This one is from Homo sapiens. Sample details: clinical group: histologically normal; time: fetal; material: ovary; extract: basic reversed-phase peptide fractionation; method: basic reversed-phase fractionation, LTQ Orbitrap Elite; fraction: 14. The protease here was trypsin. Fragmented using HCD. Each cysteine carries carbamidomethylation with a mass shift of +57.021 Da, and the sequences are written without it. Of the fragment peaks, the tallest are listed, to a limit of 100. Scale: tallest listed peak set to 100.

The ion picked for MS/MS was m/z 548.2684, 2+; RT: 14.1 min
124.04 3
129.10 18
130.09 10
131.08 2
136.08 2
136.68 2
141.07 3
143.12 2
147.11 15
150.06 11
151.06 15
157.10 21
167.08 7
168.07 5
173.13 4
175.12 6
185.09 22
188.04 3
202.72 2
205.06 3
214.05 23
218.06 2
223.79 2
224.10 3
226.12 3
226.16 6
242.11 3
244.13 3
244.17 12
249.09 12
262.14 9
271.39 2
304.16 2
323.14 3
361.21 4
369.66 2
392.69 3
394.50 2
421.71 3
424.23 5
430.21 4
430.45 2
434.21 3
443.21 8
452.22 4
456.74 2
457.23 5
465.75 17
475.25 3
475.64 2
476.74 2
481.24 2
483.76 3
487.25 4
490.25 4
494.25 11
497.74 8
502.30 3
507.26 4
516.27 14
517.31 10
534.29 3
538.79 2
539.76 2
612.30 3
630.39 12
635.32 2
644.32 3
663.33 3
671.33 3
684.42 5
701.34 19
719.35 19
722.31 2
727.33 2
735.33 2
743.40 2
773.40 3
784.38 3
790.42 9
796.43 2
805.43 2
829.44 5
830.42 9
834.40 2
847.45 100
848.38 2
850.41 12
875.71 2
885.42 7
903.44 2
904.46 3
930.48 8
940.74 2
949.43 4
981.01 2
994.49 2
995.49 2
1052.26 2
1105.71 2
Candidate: TM(+15.99)GCIRVDK, probability 99%
PTMs: oxidation on M2
Calculated mass: 1094.5213 Da
Matched intensity: 50%
Bonds covered: 8 of 8
Precursor neutral mass: 1094.522 Da
Order not shown by the fragments: none
Fragment annotation: y7 847.45, b2-CH4SO 185.09, y1-H2O 129.10, y8-CH4SO++ 465.75, y1 147.11, precursor-CH4SO++ 516.27, y5 630.39, b2 249.09, y4 517.31, y1-NH3 130.09, y6 790.42, y7-NH3 830.42, y2 262.14, y8++ 497.74, y8-CH4SO 930.48, b8-CH4SO 885.42, y7-H2O 829.44, y7++ 424.23, y3 361.21, int(GCIR) 487.25, b8 949.43, y6-NH3 773.40, b3-CH4SO 242.11, y2-H2O 244.13, b6-CH4SO 671.33, b7 834.40, y8 M+1 995.49, b6 735.33, y8 994.49